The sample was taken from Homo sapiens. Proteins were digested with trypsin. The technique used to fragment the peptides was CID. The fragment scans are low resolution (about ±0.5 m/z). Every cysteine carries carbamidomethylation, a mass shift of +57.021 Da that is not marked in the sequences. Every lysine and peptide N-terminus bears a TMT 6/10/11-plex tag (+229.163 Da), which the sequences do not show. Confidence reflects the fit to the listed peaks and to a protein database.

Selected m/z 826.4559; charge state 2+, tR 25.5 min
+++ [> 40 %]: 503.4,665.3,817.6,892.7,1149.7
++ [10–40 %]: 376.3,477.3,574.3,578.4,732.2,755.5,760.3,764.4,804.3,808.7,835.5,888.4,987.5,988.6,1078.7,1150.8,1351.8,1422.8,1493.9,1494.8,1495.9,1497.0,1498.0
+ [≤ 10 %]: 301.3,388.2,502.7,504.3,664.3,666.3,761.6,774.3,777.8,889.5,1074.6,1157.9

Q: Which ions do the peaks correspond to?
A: 301.3 = b1 | 376.3 = y1 | 388.2 = b2 | 477.3 = y2 | 503.4 = b3 | 504.3 = b3 iso1 | 574.3 = b4 | 578.4 = y3 | 665.3 = y4 | 666.3 = y4 iso1 | 732.2 = a5 | 760.3 = b5 | 764.4 = y5 | 817.6 = precursor-H2O^2 | 835.5 = y6 | 888.4 = b7 | 889.5 = b7 iso1 | 892.7 = y7 | 987.5 = b8 | 988.6 = b8 iso1 | 1074.6 = b9 | 1078.7 = y8 | 1149.7 = y9 | 1150.8 = y9 iso1 | 1157.9 = b10-H2O | 1351.8 = y11

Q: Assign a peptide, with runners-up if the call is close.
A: ASDAWGAVSTTK (very high, 99%)

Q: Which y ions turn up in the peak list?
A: y1, y2, y3, y4, y5, y6, y7, y8, y9 and y11.

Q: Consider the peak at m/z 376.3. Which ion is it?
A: The ion at m/z 376.3 is y1, corresponding to the last residue (K), charge 1+.